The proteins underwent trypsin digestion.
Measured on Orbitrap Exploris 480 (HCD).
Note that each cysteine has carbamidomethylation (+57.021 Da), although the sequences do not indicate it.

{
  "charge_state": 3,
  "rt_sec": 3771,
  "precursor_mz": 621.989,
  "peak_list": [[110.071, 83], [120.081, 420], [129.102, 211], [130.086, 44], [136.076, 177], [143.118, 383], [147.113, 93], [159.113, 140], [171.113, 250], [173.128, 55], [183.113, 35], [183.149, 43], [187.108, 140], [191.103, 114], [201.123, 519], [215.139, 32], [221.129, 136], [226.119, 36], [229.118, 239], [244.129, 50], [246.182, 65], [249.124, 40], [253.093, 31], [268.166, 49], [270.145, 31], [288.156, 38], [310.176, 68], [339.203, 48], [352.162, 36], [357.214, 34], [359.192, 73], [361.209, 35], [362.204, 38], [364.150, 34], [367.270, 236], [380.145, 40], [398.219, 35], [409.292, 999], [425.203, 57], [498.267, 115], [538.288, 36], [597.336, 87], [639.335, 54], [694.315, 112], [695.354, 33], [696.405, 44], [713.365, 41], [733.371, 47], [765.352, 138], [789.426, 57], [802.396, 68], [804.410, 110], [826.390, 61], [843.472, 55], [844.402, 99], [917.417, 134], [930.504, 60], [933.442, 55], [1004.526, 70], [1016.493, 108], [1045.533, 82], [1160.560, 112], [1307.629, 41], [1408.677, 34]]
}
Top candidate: AVVSVTFDN(deam)SFVVHDVK
Reliability: 0.99
Also possible: none found
Mods: deamidation on N9 | Formula: C85H130N20O27 | Monoisotopic mass: 1862.9414 Da | Intensity explained: 36% | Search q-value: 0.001 | Residues whose order the peaks leave open: A1-V2, V3-S4
Explained peaks:
ion	m/z
y(1) +K	147.113
y(2) +V	246.182
y(3) +D	361.209
y(4) +H	498.267
y(5) +V	597.336
y(6) +V	696.405
y(7) +F	843.472
y(8) +S	930.504
y(9) +N(deam)	1045.533
y(10) +D	1160.560
y(11) +F	1307.629
y(12) +T	1408.677
b(2) +AV	171.113
b(4) +VS	357.214
y(1)-H2O	129.102
y(1)-NH3	130.086
b(4)-H2O	339.203
b(9)-NH3	917.417
a(2)	143.118
int(SVT-H2O)	270.145
int(SVT)	288.156
int(VHD)	352.162
int(TFD)	364.150
H immonium	110.071
F immonium	120.081